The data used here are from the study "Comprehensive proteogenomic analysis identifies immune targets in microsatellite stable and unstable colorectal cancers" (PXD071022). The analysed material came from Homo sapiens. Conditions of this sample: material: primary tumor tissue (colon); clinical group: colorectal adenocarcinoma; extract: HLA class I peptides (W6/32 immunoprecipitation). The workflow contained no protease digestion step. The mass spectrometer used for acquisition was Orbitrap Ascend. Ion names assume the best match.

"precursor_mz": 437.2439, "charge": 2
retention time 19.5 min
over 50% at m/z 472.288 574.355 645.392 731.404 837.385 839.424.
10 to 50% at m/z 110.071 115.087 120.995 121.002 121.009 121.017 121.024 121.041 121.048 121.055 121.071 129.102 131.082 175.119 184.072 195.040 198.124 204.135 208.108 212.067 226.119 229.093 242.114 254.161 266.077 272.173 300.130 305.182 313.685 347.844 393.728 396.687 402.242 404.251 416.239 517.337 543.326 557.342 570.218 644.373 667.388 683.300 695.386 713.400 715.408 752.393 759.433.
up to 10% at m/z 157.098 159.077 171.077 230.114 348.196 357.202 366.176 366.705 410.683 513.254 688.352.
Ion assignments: 574.36 -> y6+, 645.39 -> y7+, 404.25 -> y4+, 305.18 -> y3+, 229.09 -> b2+, 204.14 -> y2+, 129.10 -> y1-H2O+, 212.07 -> b2-NH3+, 517.34 -> y5+, 300.13 -> b3+, 759.43 -> y8+
Call: NNAGIVTGK
Match probability: 99%
Mods: none
Chemical formula: C36H64N12O13
Precursor mass error: +1.9 ppm
Matched intensity: 27%
Bonds covered: 7 of 8
Source protein: Epidermal retinol dehydrogenase 2 (SDR16C5, Q8N3Y7)
Residues the ladder does not order: G8-K9